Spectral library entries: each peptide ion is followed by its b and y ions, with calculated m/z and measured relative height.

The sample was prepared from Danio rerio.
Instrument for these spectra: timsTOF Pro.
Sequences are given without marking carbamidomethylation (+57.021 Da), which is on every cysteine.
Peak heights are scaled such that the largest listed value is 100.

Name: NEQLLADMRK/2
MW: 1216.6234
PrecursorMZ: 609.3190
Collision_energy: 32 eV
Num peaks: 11
244.093 44 b2
372.151 75 b3
434.254 81 y3
485.235 56 b4
549.281 67 y4
598.320 21 b5
620.318 100 y5
733.403 55 y6
846.487 44 y7
915.424 9 b8
974.545 44 y8

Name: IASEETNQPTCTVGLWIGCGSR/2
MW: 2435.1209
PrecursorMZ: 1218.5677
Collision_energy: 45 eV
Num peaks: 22
262.151 37 y2
319.172 28 y3
479.203 38 y4
530.246 72 b5
536.225 92 y5
631.293 27 b6
649.309 46 y6
745.336 31 b7
835.388 47 y7
873.395 100 b8
948.472 33 y8
970.448 9 b9
1005.493 23 y9
1071.495 9 b10
1104.562 18 y10
1205.609 7 y11
1231.526 17 b11
1332.574 8 b12
1365.640 18 y12
1431.642 7 b13
1488.663 48 b14
1563.741 29 y14

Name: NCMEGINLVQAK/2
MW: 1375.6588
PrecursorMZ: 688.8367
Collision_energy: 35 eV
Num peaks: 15
218.150 28 y2
275.081 100 b2
346.208 54 y3
406.121 23 b3
445.277 98 y4
535.164 35 b4
558.361 24 y5
592.185 45 b5
672.404 53 y6
705.269 49 b6
785.488 8 y7
842.509 54 y8
932.396 12 b8
971.552 28 y9
1102.593 23 y10

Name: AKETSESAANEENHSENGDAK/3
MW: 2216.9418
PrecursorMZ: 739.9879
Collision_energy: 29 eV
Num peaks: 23
200.139 100 b2
329.182 73 b3
390.198 19 y4
429.191 86 y8^2
430.230 64 b4
486.212 92 y9^2
495.230 100 b10^2
504.241 16 y5
517.262 64 b5
633.284 64 y6
646.304 44 b6
672.277 56 y12^2
707.795 38 y13^2
720.316 64 y7
733.336 34 b7
786.830 39 y15^2
851.351 69 y16^2
857.375 34 y8
894.867 88 y17^2
945.391 16 y18^2
1000.907 39 b19^2
1009.912 42 y19^2
1036.425 42 b20^2

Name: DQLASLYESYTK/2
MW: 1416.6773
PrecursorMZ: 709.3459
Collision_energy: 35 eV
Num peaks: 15
244.093 55 b2
248.160 27 y2
357.177 100 b3
411.224 7 y3
428.214 22 b4
498.256 25 y4
515.246 30 b5
627.298 25 y5
628.330 15 b6
790.362 37 y6
791.393 34 b7
903.446 7 y7
990.478 6 y8
1061.515 6 y9
1174.599 15 y10

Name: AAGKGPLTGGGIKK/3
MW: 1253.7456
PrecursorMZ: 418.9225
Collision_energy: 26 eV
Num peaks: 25
241.640 50 b6^2
275.208 29 y2
280.182 66 y6^2
328.198 57 b4
330.706 32 y7^2
348.706 85 b8^2
385.219 95 b5
387.248 34 y8^2
388.292 39 y3
435.774 37 y9^2
445.313 56 y4
464.285 47 y10^2
482.272 71 b6
502.335 76 y5
528.332 25 y11^2
556.843 21 y12^2
559.356 93 y6
592.362 51 y13^2
595.356 50 b7
660.404 100 y7
696.404 35 b8
773.488 20 y8
867.468 16 b11
870.541 31 y9
927.562 17 y10

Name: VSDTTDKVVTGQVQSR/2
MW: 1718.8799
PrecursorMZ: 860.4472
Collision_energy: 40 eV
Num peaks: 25
262.151 13 y2
302.135 7 b3
390.210 18 y3
403.182 26 b4
489.278 17 y4
504.230 6 b5
617.337 9 y5
619.257 25 b6
674.358 56 y6
747.352 33 b7
775.406 80 y7
846.420 49 b8
874.474 100 y8
945.489 33 b9
973.543 39 y9
1046.536 4 b10
1101.637 12 y10
1103.558 1 b11
1216.664 10 y11
1231.616 4 b12
1317.712 9 y12
1330.685 2 b13
1418.760 3 y13
1533.787 1 y14
1545.776 2 b15

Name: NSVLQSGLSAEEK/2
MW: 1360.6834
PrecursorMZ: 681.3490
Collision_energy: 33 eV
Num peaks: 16
276.155 21 y2
301.151 100 b3
405.198 18 y3
414.235 19 b4
476.235 24 y4
542.293 11 b5
563.267 30 y5
629.325 4 b6
676.351 9 y6
686.347 10 b7
733.373 31 y7
799.431 15 b8
820.405 24 y8
948.463 50 y9
1061.547 33 y10
1160.616 16 y11

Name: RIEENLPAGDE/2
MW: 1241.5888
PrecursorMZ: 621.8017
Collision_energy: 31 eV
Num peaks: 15
263.087 17 y2
270.192 8 b2
320.109 21 y3
391.146 17 y4
399.235 8 b3
488.199 100 y5
528.278 22 b4
601.283 10 y6
642.321 47 b5
715.326 9 y7
755.405 99 b6
852.457 3 b7
923.495 7 b8
980.516 3 b9
1095.543 4 b10

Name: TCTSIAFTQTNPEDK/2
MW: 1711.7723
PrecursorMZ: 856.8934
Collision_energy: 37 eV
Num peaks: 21
262.086 14 b2
262.140 25 y2
363.133 12 b3
391.182 15 y3
450.165 14 b4
488.235 100 y4
563.249 29 b5
602.278 80 y5
634.286 48 b6
703.326 61 y6
781.355 21 b7
831.384 30 y7
882.403 18 b8
932.432 36 y8
1010.461 18 b9
1079.500 50 y9
1150.537 62 y10
1225.552 6 b11
1263.622 5 y11
1350.654 5 y12
1451.701 22 y13

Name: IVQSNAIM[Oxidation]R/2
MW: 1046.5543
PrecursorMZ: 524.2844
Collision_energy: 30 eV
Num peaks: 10
213.160 41 b2
322.154 65 y2
341.218 10 b3
435.238 58 y3
506.276 36 y4
620.318 34 y5
707.350 100 y6
726.414 55 b7
835.409 15 y7
934.477 28 y8

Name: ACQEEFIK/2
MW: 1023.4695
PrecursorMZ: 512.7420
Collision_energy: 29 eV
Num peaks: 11
232.075 9 b2
260.197 17 y2
360.134 6 b3
407.265 47 y3
489.176 7 b4
536.308 72 y4
618.219 15 b5
665.350 57 y5
765.287 8 b6
793.409 100 y6
953.440 20 y7

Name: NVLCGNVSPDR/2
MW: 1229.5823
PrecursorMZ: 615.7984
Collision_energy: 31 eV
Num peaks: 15
214.119 40 b2
290.146 9 y2
327.203 58 b3
387.199 47 y3
474.231 72 y4
487.233 24 b4
544.255 21 b5
573.299 19 y5
658.298 23 b6
687.342 60 y6
744.363 100 y7
757.366 57 b7
844.398 9 b8
904.394 84 y8
1017.478 53 y9

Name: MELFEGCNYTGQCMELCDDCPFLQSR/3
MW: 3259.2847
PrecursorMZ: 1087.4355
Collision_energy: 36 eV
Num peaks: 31
261.090 84 b2
262.151 44 y2
374.174 12 b3
390.210 63 y3
454.226 91 y7^2
503.294 91 y4
521.243 14 b4
649.269 72 y10^2
650.285 47 b5
650.362 28 y5
705.811 17 y11^2
707.307 100 b6
747.415 54 y6
770.332 23 y12^2
867.338 31 b7
907.445 11 y7
915.868 43 y14^2
979.897 86 y15^2
981.380 51 b8
1008.408 11 y16^2
1022.472 11 y8
1058.931 44 y17^2
1137.499 54 y9
1140.463 30 y18^2
1144.444 37 b9
1197.484 25 y19^2
1245.491 12 b10
1297.530 54 y10
1306.011 25 y21^2
1410.614 46 y11
1430.572 47 b12